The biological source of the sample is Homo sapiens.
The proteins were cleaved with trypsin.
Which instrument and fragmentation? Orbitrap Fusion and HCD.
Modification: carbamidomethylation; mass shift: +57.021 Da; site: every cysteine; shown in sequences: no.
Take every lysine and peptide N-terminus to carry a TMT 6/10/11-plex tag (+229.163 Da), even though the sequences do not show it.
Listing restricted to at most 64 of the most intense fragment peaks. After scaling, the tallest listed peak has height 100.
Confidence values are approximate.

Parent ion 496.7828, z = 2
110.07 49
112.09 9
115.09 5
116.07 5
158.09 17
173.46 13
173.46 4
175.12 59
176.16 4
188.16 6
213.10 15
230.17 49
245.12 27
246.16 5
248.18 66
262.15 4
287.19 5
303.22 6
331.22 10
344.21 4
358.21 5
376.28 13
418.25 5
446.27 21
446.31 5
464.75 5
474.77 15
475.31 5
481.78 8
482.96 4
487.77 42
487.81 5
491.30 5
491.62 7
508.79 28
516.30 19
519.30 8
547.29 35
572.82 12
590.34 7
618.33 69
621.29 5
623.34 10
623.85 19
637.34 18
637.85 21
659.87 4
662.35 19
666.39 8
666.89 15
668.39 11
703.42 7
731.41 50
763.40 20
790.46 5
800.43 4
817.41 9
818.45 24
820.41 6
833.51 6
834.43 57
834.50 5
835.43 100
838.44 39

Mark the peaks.
y1 at 175.12, y2 at 262.15, y4 at 446.27, y6 at 662.35, b1 at 331.22, b2 at 418.25, b3 at 547.29, b4 at 618.33, b5 at 731.41, b6 at 818.45, y1-NH3 at 158.09, y2-NH3 at 245.12, y3-NH3 at 358.21, b6-H2O at 800.43, a1 at 303.22, a3 at 519.30, a4 at 590.34, a5 at 703.42, precursor-H2O^2 at 487.77, imm. R-NH3 at 112.09, intact tag at 230.17

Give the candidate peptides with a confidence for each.
  TSEALSR (98%)